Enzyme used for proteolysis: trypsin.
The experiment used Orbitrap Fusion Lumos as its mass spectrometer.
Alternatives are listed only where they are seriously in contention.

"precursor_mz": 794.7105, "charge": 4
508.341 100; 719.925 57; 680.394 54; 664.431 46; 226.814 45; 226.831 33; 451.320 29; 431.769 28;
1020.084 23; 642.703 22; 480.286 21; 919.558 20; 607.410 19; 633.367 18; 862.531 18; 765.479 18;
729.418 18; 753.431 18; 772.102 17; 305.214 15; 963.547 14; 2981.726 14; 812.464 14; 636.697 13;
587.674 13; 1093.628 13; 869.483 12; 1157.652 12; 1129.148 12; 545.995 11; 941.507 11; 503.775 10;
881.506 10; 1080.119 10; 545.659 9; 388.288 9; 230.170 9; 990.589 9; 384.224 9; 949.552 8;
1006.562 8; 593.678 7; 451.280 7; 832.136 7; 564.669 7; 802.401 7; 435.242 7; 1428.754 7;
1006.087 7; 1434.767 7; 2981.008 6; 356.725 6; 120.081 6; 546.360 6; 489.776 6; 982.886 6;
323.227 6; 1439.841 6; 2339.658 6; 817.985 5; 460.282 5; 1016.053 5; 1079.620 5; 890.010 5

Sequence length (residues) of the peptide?
Residues: 23.

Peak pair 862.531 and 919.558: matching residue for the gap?
The residue matching the gap of 57.027 is glycine (G), residue mass 57.021.

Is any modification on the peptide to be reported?
Yes, it has a TMTpro tag on the N-terminus, a TMTpro tag on K8 and a TMTpro tag on K23.

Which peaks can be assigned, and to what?
508.341 y2, 719.925 b8 2+, 680.394 b14 3+, 664.431 y4, 451.320 y1, 431.769 y6 2+, 1020.084 b14 2+, 642.703 b13 3+, 480.286 b8 3+, 919.558 y7, 607.410 y3, 862.531 y6, 765.479 y5, 729.418 b15 3+, 772.102 b17 3+, 305.214 intact tag, 963.547 b13 2+, 812.464 y14-NH3 2+, 1093.628 b15 2+, 869.483 b6, 1157.652 b17 2+, 1129.148 b16 2+, 545.995 b10 3+ iso1, 503.775 b7 2+, 881.506 b12-NH3 2+, 545.659 b10 3+, 990.589 y8, 593.678 b12 3+, 451.280 y7-H2O 2+, 564.669 b11 3+, 435.242 b6 2+, 120.081 imm(F), 546.360 b3, 817.985 b10 2+, 460.282 y7 2+, 890.010 b12 2+

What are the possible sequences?
(tmtpro)-AGLGHEHK(tmtpro)PVGSFLFAGPTGVGK(tmtpro) (near certain, 99%)

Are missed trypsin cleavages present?
There are none.

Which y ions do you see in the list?
y1, y2, y3, y4, y5, y6, y7 and y8.

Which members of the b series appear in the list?
b3, b6, b7, b8, b10, b11, b12, b13, b14, b15, b16 and b17.